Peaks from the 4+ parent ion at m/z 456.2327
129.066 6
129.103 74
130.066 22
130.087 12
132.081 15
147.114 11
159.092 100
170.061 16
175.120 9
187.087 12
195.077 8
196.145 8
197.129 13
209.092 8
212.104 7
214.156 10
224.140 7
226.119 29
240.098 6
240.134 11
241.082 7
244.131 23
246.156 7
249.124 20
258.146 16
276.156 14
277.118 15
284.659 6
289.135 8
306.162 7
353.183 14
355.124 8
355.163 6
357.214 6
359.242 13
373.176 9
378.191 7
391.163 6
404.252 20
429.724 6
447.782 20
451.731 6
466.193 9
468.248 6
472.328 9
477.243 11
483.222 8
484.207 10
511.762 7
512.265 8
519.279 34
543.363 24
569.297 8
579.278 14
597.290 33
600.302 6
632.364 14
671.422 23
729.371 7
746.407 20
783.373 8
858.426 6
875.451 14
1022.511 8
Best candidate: QKIDLDSM(ox)ENSERIK
Confidence: 0.90
PTMs: oxidation on M8 | Chemical formula: C74H128N22O29S | Calculated mass: 1820.8938 Da | Precursor error: +4.3 ppm | Explained intensity: 22% | Cleavages seen: 6 of 14 | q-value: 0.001 | From protein: Centromere protein H (CENPH, Q9H3R5) | Species: Homo sapiens | Order taken from the database: Q1-K2, I3-S7, S11-I14
Fragment ions: y1-H2O = 129.103, y1-NH3 = 130.087, y1 = 147.114, b2-NH3 = 240.134, y7-NH3++ = 429.724, prec-H2O++++ = 451.731, b4-NH3 = 468.248, y5 = 632.364, y6-NH3 = 729.371, y6 = 746.407, y13++ = 783.373, y7-NH3 = 858.426, y7 = 875.451, y8 = 1022.511

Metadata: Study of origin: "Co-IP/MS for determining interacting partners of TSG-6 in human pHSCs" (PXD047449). Sampled organism(s): Homo sapiens. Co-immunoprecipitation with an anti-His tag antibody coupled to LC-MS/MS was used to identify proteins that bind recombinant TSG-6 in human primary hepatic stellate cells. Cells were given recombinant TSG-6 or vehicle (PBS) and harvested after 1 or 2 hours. Sample conditions: material: primary hepatic stellate cells; treatment: vehicle (PBS); time: 1 h; extract: anti-His tag co-immunoprecipitation. Digestion was done with trypsin. Precursors were fragmented using HCD; instrument: Orbitrap Fusion.